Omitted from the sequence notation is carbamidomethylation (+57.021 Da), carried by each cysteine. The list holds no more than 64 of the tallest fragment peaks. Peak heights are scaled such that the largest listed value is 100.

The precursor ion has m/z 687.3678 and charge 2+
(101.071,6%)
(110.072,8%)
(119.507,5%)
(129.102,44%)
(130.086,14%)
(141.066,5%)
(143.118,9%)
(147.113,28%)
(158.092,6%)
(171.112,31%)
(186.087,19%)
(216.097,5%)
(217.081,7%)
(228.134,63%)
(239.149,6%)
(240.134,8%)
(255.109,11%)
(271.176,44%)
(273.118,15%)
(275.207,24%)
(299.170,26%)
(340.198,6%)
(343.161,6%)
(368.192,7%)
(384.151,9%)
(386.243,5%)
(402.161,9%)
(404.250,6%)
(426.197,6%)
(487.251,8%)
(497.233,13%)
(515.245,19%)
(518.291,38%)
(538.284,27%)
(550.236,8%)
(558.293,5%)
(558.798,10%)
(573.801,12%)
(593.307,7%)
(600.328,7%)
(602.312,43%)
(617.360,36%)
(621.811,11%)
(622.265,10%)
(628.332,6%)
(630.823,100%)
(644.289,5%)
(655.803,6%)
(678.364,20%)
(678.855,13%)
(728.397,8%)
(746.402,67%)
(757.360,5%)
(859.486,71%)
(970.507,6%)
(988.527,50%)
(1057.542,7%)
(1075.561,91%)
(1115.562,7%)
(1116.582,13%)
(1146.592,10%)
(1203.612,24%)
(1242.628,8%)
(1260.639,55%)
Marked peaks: y1 +K (147.113), y2 +K (275.207), y3 +E (404.250), y4 +N (518.291), y5 +V (617.360), y6 +E (746.402), y7 +I (859.486), y8 +E (988.527), y9 +S (1075.561), y9^2 (538.284), y10 +A (1146.592), y10^2 (573.801), y11 +G (1203.612), y11^2 (602.312), y12 +G (1260.639), y12^2 (630.823), b2 +IG (171.112), b3 +G (228.134), b4 +A (299.170), b6 +SE (515.245), b7 +I (628.332), y1-H2O (129.102), y1-NH3 (130.086), y5-NH3 (600.328), y6-H2O (728.397), y9-H2O (1057.542), y11-H2O^2 (593.307), y12-H2O (1242.628), b5-H2O (368.192), b6-H2O (497.233), a2 (143.118), a4 (271.176), a6 (487.251), precursor-H2O^2 (678.364), precursor-NH3^2 (678.855), int. GGA (186.087), int. GAS (216.097), int. SE (217.081), int. GGAS (273.118), int. EVN (343.161)
Top hit: IGGASEIEVNEKK - high
Modified residues: none
Bonds covered: 12 of 12
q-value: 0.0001
Neutral mass: 1372.721 Da

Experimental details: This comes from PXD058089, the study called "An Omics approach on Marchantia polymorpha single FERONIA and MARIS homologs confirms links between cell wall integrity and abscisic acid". Organism of origin: Marchantia polymorpha. Recorded for this sample: run type: fraction series; material: thallus with rhizoids; pooled conditions: Tak-1, Tak-2, Mpfer-1, Mpmri-1; extract: strong cation exchange fractionation; fraction: SCX fraction 7. Digestion of the proteins employed trypsin. Peptides were fragmented with HCD and the spectra were recorded on Q Exactive Plus.